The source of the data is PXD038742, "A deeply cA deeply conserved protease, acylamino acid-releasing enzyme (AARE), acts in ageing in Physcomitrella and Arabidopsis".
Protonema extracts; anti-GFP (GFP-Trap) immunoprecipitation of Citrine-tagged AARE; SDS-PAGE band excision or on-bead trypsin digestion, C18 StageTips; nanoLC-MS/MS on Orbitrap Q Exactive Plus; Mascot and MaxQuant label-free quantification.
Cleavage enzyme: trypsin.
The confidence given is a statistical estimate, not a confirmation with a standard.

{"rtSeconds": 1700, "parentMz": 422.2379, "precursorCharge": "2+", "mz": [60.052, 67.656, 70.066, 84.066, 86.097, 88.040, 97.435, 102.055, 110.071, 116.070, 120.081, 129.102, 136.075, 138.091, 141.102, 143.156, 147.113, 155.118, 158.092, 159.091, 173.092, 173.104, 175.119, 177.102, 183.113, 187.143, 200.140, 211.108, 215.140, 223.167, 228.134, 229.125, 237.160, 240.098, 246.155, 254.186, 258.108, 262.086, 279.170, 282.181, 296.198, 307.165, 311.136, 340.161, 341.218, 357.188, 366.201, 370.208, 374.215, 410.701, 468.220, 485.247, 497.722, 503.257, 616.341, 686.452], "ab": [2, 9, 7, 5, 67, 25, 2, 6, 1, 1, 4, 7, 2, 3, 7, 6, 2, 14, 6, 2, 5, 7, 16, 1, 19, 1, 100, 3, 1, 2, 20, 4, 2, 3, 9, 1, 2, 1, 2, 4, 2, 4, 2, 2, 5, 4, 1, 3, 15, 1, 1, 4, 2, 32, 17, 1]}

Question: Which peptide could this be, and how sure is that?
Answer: NLIEQAR [confident]

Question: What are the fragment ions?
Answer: 86.097 [L/I immonium], 102.055 [E immonium], 158.092 [y1-NH3], 175.119 [y1], 200.140 [a2], 211.108 [b2-NH3], 228.134 [b2], 240.098 [internal EQ-H2O], 246.155 [y2], 258.108 [internal EQ], 341.218 [b3], 357.188 [y3-NH3], 374.215 [y3], 485.247 [y4-H2O], 503.257 [y4], 616.341 [y5]

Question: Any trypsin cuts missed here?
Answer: Zero.

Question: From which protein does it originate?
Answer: CREG-like beta-barrel domain-containing protein (LOC112295595, A0A7I4F947, Physcomitrium patens), residues 168 to 174; it is shared, with other genes numbering 1.